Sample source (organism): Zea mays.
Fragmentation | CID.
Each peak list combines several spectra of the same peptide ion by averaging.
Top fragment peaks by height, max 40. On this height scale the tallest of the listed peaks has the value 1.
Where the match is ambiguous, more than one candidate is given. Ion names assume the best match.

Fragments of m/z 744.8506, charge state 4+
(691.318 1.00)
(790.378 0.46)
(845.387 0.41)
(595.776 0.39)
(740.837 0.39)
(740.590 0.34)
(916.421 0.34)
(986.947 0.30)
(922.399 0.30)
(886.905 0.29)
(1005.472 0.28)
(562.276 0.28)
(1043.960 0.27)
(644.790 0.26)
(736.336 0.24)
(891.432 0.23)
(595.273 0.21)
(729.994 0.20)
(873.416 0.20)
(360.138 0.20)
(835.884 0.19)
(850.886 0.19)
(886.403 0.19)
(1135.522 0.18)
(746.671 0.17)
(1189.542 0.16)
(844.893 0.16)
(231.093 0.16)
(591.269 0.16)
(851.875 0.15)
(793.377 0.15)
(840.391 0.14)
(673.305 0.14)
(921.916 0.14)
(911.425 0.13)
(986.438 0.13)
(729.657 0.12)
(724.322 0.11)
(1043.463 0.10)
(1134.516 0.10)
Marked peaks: y(5) = 562.276 | y(6) = 691.318 | y(7) = 790.378 | y(8) = 891.432 | y(9) = 1005.472 | y(10) = 1134.516 | y(16)++ = 844.893 | y(19)+++ = 673.305 | b(2) = 231.093 | b(3) = 360.138 | b(11)++ = 644.790 | b(14)++ = 793.377 | b(15)++ = 850.886 | b(16)++ = 886.403 | b(16)+++ = 591.269 | b(17)++ = 921.916 | b(18)++ = 986.438 | b(19)++ = 1043.463 | b(20)+++ = 729.657 | y(8)-H2O = 873.416 | y(16)-H2O++ = 835.884 | precursor-NH3++++ = 740.590 | b(20)+++ iso1 = 729.994 | precursor-NH3++++ iso1 = 740.837 | b(16)++ iso1 = 886.905 | b(18)++ iso1 = 986.947
Likeliest peptide: TEEVEDKKEEAPTVDAAENTVEGDDKK
Estimated probability: 99%
Alternatives: none
Order taken from the database: T1-E2, V4-K8, E9-A11, P12-V14, G23-K27